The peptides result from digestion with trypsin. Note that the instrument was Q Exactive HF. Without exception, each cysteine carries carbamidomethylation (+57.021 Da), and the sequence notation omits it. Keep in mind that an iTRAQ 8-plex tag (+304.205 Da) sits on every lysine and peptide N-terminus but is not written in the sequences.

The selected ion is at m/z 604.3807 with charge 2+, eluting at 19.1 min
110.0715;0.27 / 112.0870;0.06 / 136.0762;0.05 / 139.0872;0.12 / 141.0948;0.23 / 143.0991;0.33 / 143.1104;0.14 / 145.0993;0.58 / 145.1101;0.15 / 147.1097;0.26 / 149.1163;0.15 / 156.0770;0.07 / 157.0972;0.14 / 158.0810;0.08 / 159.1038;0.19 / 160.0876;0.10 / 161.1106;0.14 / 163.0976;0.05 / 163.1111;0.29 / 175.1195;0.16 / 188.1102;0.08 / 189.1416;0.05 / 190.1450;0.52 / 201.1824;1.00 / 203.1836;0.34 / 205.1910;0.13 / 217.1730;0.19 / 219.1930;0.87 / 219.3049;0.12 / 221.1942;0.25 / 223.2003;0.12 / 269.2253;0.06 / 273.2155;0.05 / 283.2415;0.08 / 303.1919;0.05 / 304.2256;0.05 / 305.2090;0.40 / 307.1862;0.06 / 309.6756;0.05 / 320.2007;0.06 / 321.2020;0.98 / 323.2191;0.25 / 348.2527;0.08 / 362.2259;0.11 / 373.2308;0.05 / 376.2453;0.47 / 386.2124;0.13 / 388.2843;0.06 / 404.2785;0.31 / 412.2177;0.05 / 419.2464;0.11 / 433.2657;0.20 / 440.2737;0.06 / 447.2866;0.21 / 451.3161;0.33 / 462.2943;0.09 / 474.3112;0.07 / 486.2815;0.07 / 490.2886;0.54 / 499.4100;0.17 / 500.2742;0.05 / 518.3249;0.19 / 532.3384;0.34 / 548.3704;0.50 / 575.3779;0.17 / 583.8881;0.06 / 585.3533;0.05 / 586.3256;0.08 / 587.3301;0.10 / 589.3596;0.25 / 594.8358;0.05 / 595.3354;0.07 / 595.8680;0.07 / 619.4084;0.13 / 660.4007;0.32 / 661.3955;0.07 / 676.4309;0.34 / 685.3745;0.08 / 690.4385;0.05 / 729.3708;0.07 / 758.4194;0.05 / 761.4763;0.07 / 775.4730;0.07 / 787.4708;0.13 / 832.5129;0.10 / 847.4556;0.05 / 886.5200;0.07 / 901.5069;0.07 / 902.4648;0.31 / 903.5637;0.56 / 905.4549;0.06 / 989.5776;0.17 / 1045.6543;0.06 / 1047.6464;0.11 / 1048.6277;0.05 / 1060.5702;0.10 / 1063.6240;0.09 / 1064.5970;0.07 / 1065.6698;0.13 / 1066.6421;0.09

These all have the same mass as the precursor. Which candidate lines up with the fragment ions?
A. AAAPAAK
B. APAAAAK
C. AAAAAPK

C
Looking at matched b and y ions, we get 7 for A, 3 for B and 11 for C.

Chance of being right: 99%
Identified fragments: 451.3161 = y1, 548.3704 = y2, 619.4084 = y3, 690.4385 = y4, 761.4763 = y5, 832.5129 = y6, 376.2453 = b1, 447.2866 = b2, 518.3249 = b3, 589.3596 = b4, 660.4007 = b5, 348.2527 = a1, 595.8680 = prec-NH3^2, 305.2090 = intact tag